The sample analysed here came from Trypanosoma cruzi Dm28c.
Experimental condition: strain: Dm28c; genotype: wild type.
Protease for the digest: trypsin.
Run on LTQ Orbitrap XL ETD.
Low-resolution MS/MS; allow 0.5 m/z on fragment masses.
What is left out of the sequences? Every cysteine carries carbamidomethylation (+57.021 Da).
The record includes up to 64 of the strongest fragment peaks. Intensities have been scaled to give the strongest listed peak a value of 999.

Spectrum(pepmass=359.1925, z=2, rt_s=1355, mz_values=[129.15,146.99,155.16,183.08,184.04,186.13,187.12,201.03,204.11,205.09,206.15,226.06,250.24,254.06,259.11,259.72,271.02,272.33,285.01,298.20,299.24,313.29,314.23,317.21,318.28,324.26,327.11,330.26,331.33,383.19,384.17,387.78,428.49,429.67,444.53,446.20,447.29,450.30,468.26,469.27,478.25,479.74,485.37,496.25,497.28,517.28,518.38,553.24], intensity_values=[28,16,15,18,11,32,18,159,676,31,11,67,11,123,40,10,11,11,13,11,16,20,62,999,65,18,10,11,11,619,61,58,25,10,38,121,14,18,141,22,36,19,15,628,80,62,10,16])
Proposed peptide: EAAEIGK, confident
Formula: C30H52N8O12; Theoretical neutral mass: 716.3705 Da; Precursor error: -0.0 ppm; Bonds covered: 4 of 6; Protein: Elongation factor 1-alpha (Ef-1-alpha) (TCDM_04654, V5DGZ5); Residues: 45-51; Species: Trypanosoma cruzi; Neutral mass: 716.370 Da
Fragment annotation: 204.11 (y2) | 317.21 (y3) | 446.20 (y4) | 517.28 (y5) | 259.11 (y5^2) | 201.03 (b2) | 129.15 (y1-18) | 186.13 (y2-18) | 254.06 (b3-18) | 383.19 (b4-18) | 496.25 (b5-18) | 447.29 (y4+i) | 497.28 (b5-18+i) | 518.38 (y5+i)